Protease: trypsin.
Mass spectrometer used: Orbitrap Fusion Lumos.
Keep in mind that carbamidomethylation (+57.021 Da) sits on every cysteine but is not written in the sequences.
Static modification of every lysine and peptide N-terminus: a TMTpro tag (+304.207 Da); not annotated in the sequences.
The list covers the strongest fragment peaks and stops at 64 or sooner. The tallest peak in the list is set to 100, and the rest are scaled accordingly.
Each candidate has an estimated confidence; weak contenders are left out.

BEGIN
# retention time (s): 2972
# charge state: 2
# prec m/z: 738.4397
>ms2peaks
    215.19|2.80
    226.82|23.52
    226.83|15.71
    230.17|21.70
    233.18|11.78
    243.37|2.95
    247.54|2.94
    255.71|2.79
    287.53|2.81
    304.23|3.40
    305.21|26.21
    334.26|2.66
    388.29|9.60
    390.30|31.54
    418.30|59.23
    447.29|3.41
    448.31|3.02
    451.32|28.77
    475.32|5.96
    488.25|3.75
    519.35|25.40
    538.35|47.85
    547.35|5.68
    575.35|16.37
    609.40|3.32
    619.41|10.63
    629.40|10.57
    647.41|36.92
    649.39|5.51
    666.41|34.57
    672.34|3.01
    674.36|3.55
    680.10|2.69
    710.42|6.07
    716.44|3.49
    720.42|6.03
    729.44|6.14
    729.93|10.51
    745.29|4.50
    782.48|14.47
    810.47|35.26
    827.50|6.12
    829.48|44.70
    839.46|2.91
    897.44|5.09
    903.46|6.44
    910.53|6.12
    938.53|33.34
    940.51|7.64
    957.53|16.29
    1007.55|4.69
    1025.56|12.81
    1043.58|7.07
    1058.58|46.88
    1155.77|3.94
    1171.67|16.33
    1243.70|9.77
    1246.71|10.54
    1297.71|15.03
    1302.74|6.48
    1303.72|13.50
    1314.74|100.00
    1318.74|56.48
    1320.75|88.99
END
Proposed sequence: LTQYQSK - high
Precursor mass error: +0.5 ppm | Intensity explained: 51% | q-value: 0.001 | Observed mass: 1474.865 Da
Annotation:
- tag ion, 305.21
- a1, 390.30
- b1, 418.30
- y1, 451.32
- b2, 519.35
- y2, 538.35
- a3, 619.41
- b3-H2O, 629.40
- b3, 647.41
- y3, 666.41
- p-H2O++, 729.44
- p-NH3++, 729.93
- a4, 782.48
- b4, 810.47
- y4, 829.48
- a5, 910.53
- b5, 938.53
- y5-NH3, 940.51
- y5, 957.53
- b6-H2O, 1007.55
- b6, 1025.56
- y6, 1058.58